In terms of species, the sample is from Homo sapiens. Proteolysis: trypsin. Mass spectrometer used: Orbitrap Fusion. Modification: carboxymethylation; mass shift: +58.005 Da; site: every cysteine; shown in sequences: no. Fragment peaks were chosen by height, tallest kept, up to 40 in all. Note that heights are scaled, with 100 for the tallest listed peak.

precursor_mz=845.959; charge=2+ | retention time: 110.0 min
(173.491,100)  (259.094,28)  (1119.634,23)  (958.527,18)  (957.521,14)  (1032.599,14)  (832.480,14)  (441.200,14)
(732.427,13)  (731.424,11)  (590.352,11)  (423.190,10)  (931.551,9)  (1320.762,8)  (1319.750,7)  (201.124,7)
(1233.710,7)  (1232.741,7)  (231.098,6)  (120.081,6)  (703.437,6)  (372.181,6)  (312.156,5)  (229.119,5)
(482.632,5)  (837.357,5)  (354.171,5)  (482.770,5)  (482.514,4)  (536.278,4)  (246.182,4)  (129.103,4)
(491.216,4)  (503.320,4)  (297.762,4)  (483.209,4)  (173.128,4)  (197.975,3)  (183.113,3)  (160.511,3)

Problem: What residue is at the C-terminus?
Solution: Lysine (K).

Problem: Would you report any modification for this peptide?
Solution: No, nothing to report.

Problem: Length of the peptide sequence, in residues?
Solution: Number of residues: 16.

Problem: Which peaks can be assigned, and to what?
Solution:
129.103  y1-H2O
231.098  a2
246.182  y2
259.094  b2
354.171  b3-H2O
372.181  b3
441.200  b4-H2O
503.320  y5
590.352  y6
703.437  y7
832.480  y8
931.551  y9
1032.599  y10
1119.634  y11
1319.750  y13
1320.762  y13 isotope

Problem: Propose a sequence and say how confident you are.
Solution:
1. EEISLSTVELSGTVVK - 99%

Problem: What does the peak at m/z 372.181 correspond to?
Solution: Ion b3 is the peak at m/z 372.181: the first 3 residues (EEI), charge 1+.